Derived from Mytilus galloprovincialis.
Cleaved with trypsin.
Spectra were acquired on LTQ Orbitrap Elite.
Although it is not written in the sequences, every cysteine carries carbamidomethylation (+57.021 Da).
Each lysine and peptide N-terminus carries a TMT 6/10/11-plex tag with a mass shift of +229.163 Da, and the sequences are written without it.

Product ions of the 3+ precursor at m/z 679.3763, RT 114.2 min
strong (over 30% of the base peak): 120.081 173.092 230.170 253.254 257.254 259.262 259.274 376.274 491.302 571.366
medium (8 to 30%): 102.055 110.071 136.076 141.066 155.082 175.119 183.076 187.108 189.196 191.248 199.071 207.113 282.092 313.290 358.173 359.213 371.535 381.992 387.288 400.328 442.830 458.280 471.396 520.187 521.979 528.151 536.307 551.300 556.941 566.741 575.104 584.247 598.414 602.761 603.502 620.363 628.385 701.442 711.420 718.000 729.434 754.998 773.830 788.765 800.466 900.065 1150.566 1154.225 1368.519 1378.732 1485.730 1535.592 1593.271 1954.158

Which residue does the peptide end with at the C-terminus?
K = lysine.

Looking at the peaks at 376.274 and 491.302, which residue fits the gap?
Measured gap 115.028 versus residue mass 115.027: a match to aspartate (D).

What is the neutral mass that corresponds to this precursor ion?
Neutral mass = 3 × (m/z − 1.00728) = 2035.107 Da.

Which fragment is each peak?
Imm-E = 102.055; cleaved tag = 230.170; b1 = 359.213; y1 = 376.274; b2 = 458.280; y2 = 491.302; b3 = 571.366; b4 = 628.385; a5 = 701.442; b5-18 = 711.420; b5 = 729.434; b6 = 800.466

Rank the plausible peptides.
EVLGTAQSVGCTIDK
Estimated probability: 99%

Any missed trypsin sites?
No.

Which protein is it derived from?
Large ribosomal subunit protein uL11 (MGAL_10B088256, A0A8B6CEW5), residues 131 to 145.